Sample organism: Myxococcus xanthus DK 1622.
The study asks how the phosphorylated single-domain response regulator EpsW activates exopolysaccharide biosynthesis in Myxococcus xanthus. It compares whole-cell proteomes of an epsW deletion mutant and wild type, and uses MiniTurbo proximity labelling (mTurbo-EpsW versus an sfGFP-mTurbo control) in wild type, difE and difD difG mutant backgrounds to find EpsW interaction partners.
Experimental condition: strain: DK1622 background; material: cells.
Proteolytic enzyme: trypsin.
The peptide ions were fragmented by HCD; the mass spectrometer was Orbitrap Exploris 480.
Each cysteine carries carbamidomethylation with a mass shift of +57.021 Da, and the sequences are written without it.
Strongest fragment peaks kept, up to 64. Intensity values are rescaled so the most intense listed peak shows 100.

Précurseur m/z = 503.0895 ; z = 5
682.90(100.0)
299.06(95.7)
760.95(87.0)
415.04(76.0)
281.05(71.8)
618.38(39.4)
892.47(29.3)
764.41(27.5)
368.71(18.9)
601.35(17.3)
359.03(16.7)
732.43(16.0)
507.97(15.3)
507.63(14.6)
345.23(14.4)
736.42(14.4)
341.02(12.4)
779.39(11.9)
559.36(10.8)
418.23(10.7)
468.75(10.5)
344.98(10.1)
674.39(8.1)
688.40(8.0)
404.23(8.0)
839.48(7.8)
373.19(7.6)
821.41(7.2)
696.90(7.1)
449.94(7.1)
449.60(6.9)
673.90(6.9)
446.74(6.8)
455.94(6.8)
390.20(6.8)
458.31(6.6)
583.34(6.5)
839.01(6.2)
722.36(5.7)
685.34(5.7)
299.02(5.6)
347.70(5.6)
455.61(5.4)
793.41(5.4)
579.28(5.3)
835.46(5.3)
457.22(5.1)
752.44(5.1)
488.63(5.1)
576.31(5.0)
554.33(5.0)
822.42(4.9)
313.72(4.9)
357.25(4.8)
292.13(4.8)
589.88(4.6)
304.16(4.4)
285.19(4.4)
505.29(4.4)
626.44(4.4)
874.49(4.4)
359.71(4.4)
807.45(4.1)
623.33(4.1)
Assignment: LFRPSYAGVGVEGLRPGELRPLK - confident, 99%
Calculated mass: 2510.4122 Da; Mass error: -0.4 ppm; Backbone bonds with an ion: 11 of 22; Neutral mass: 2510.411 Da; Order not fixed by the main ion series: L1-S5, L14-E18, L19-R20, P21-K23
Assignments: y3 357.25; y5 626.44; y5²⁺ 313.72; y10²⁺ 589.88; y11²⁺ 618.38; y12²⁺ 682.90; y12³⁺ 455.61; y13²⁺ 732.43; y13³⁺ 488.63; y14²⁺ 760.95; y14³⁺ 507.63; y17³⁺ 583.34; b5 601.35; b6 764.41; b7 835.46; b7²⁺ 418.23; b8 892.47; b8²⁺ 446.74; y12-H2O²⁺ 673.90; y12-NH3²⁺ 674.39; y14-NH3²⁺ 752.44; a6 736.42; a7 807.45; y12³⁺ isotope 455.94; y14³⁺ isotope 507.97
Another precursor seems to contribute: KFDLTSEETLIGR (3+), giving y4 458.31; y5 559.36; y6 688.40; b7 821.41